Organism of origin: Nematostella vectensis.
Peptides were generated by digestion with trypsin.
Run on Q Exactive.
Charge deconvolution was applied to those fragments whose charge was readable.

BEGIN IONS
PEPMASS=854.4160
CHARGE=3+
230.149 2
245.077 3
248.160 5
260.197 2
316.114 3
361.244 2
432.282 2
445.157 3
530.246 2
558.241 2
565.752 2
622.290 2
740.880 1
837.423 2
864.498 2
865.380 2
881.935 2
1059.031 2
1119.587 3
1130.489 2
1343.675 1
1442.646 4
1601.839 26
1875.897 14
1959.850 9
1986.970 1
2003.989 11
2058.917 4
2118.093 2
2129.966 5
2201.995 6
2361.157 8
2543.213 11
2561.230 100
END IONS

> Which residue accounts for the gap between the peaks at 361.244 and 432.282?
Spacing 71.038 -> alanine (A), residue mass 71.037.

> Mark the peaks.
y2	248.160
y3	361.244
y4	432.282
y11	1119.587
y18	1875.897
y19	2003.989
y20^2	1059.031
y22	2361.157
b3	316.114
b4	445.157
b5	558.241
b13	1442.646
b16^2	865.380
b18	1959.850
b19	2058.917
b20	2129.966
y2-18	230.149
y19-17	1986.970
a5	530.246
p	2561.230

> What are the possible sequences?
AEDELKNANDRADSAETEVAALTK (prob. 99%)

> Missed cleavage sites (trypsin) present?
Yes: after K6 and R11 (2 in all).

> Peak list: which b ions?
b3, b4, b5, b13, b16, b18, b19 and b20.

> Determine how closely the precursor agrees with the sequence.
Compared with the calculated m/z (854.4157), the error amounts to +0.4 ppm.